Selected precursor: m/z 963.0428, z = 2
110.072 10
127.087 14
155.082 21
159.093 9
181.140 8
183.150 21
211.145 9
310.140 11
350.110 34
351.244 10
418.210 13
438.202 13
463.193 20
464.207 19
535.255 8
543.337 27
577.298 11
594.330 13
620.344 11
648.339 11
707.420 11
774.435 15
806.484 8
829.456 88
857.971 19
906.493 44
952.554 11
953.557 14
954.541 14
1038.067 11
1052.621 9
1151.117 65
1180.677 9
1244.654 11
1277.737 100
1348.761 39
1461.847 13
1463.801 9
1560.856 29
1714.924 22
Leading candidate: LPGPPDAPGAVFVLGGEGLR(+6.02) [90%]
Elemental formula: C82[13C]6H139N23O25 | Error: +10.2 ppm | Explained intensity: 67% | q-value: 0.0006 | Protein: Chronophin (PDXP, Q96GD0) | Residues: 100-119 | Neutral mass: 1924.071 Da | Order taken from the database: G9-A10, G15-E17, G18-L19
Fragment assignments: 1277.737 is y13 | 829.456 is y17²⁺ | 906.493 is y19²⁺ | 1348.761 is y14 | 1560.856 is y16 | 1714.924 is y18 | 155.082 is int. PG | 183.150 is a2 | 857.971 is y18²⁺ | 953.557 is y9 | 127.087 is int. PG-CO | 594.330 is y6 | 438.202 is int. PDAPG | 310.140 is int. PPD | 620.344 is a7 | 577.298 is b6 | 648.339 is b7 | 707.420 is y7 | 351.244 is y3 | 211.145 is b2 | 1463.801 is y15 | 1052.621 is y10 | 1180.677 is y12 | 535.255 is int. PGPPDA | 181.140 is y1 | 806.484 is y8

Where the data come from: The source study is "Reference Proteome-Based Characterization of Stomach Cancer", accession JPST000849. Sample organism: Homo sapiens. Recorded for this sample: strain: SNU-16; material: cells; health: stomach cancer; fraction: fraction 6. The digestion used trypsin. Recorded with HCD fragmentation (instrument: Q Exactive).